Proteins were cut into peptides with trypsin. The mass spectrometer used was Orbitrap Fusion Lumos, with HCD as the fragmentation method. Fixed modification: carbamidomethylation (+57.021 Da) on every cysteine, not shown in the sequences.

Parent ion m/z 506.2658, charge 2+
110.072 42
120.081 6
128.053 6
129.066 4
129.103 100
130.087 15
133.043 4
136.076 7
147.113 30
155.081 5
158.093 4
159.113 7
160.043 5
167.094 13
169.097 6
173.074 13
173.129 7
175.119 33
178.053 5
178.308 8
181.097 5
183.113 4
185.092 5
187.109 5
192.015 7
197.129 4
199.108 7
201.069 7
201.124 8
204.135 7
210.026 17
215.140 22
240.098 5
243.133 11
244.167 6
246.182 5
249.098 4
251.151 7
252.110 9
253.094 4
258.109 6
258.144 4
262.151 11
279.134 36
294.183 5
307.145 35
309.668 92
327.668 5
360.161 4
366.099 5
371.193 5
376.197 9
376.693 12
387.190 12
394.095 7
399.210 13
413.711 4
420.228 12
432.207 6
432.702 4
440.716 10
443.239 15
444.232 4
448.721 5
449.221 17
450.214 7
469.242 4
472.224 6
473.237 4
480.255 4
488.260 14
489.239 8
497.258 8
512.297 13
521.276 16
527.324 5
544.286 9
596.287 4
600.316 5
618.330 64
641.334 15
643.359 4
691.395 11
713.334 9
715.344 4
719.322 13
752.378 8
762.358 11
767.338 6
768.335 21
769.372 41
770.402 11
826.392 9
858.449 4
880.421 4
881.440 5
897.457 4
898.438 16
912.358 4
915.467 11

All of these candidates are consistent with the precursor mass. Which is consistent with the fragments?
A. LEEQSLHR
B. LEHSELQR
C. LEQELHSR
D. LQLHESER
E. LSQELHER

Pick C, LEQELHSR. Matched b and y ions per candidate: 4 for A, 3 for B, 8 for C, 2 for D and 3 for E.

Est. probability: 99%
Fragment annotation: imm. H at 110.072; y1+ at 175.119; a2+ at 215.140; y7+ at 898.438; y5+ at 641.334; y4+ at 512.297; y3+ at 399.210; y6-NH3++ at 376.693; y2+ at 262.151; b2+ at 243.133; y7-H2O++ at 440.716; y6-H2O++ at 376.197; y6-NH3+ at 752.378; prec-H2O++ at 497.258; b3+ at 371.193; b5-NH3+ at 596.287; y1-NH3+ at 158.093; y7-H2O+ at 880.421